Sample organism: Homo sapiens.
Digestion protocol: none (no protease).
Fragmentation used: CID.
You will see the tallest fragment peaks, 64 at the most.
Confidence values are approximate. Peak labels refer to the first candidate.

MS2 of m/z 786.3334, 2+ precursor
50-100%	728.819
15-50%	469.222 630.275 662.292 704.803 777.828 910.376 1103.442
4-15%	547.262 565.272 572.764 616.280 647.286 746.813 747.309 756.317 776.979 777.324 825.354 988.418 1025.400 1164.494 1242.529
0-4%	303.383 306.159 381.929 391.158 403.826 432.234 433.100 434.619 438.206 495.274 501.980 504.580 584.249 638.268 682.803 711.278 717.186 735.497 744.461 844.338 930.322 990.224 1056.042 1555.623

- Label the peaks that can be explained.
  y3 +RMY 469.22
y4 +D 584.25
y5 +Y 747.31
y6 +Y 910.38
y7 +D 1025.40
y10²⁺ +FQR 728.82
b3 +DFQ 391.16
b4 +R 547.26
b5 +D 662.29
b6 +Y 825.35
b7 +Y 988.42
b8 +D 1103.44
b9²⁺ +R 630.28
prec-H2O²⁺ 777.32
FQR internal 432.23

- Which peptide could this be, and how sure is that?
  DFQRDYYDRMY
Probability correct: 99%